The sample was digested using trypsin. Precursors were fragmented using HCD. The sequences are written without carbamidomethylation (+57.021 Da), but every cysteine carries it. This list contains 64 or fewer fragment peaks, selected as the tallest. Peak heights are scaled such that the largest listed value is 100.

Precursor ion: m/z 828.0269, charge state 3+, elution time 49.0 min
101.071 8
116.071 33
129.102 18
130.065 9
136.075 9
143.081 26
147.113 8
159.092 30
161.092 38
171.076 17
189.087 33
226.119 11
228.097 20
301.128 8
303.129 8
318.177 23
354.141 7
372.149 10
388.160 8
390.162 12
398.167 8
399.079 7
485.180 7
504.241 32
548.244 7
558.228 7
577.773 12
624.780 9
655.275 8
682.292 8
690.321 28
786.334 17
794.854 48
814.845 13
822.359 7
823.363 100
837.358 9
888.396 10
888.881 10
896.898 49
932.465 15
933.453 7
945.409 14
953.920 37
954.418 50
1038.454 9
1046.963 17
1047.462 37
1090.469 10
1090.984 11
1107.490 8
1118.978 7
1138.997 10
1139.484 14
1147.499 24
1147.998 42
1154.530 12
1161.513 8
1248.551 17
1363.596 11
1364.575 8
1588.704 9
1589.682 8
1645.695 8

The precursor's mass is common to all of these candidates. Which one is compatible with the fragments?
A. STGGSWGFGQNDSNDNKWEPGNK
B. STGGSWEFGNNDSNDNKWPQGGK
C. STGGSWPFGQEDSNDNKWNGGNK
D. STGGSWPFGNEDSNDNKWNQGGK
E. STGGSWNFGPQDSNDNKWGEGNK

E, peptide STGGSWNFGPQDSNDNKWGEGNK. Per candidate, the matched b and y ions number 13 for A, 9 for B, 10 for C, 9 for D and 24 for E.

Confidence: firm
Assignments: y15²⁺ at 823.36, y17²⁺+i at 954.42, y16²⁺ at 896.90, y14²⁺ at 794.85, y21²⁺+i at 1148.00, a2 at 161.09, y18²⁺+i at 1047.46, y17²⁺ at 953.92, b2 at 189.09, y5 at 504.24, immonium W at 159.09, y6 at 690.32, y21²⁺ at 1147.50, y3 at 318.18, b3-H2O at 228.10, y1-H2O at 129.10, b2-H2O at 171.08, y18²⁺ at 1046.96, y14-NH3²⁺ at 786.33, y11 at 1248.55, y8 at 932.47, y17-NH3²⁺ at 945.41, y15-NH3²⁺ at 814.85, b5 at 390.16, int PQ at 226.12, y12 at 1363.60, y16-NH3²⁺ at 888.40, y21-NH3²⁺ at 1139.00, b5-H2O at 372.15, y19²⁺ at 1090.47, y11²⁺ at 624.78, b8 at 837.36, y18-NH3²⁺ at 1038.45, y14 at 1588.70, int WN at 301.13, int SWN at 388.16, y12²⁺ at 682.29, immonium Q at 101.07, b4 at 303.13, y15 at 1645.70, y10 at 1161.51, int GPQD at 398.17, y1 at 147.11, precursor-NH3³⁺ at 822.36, b6-H2O at 558.23, y20²⁺ at 1118.98